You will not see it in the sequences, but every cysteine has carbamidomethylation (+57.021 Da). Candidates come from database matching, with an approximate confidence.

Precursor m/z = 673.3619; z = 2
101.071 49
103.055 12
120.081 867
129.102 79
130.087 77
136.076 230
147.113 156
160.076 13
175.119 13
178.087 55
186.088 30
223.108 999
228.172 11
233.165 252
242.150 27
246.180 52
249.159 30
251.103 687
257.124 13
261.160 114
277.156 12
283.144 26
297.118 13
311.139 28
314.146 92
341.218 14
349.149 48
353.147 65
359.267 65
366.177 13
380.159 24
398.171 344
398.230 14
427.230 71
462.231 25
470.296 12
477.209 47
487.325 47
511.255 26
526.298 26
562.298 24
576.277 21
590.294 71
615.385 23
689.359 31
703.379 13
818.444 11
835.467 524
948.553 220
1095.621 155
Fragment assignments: 147.113: y1 +K, 246.180: y2 +V, 359.267: y3 +L, 487.325: y4 +Q, 615.385: y5 +Q, 835.467: y7 +YG, 948.553: y8 +L, 1095.621: y9 +F, 251.103: b2 +SY, 398.171: b3 +F, 511.255: b4 +L, 129.102: y1-18, 130.087: y1-17, 228.172: y2-18, 470.296: y4-17, 818.444: y7-17, 380.159: b3-18, 223.108: a2, 186.088: internal GQ, 233.165: internal FL-28, 242.150: internal QL, 249.159: internal LY-28, 257.124: internal QQ, 261.160: internal FL, 277.156: internal LY, 283.144: internal YF-28, 311.139: internal YF, 314.146: internal GQQ, 341.218: internal QLV, 349.149: internal YGQ, 427.230: internal GQQL, 462.231: internal LYGQ, 477.209: internal YGQQ, 101.071: imm Q, 120.081: imm F, 136.076: imm Y
What it could be:
  SYFLYGQQLVK [very high]
Calculated monoisotopic mass: 1344.7078 Da
Mass error: +1.1 ppm
Explained intensity: 93%
Cleavages seen: 8 of 10
Observed mass: 1344.709 Da
Order not shown by the fragments: S1-Y2, Y5-G6

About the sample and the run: Sample: Microbacterium sp. Recorded for this sample: strain: HG3. The digesting enzyme was trypsin. Data acquired on Q Exactive HF.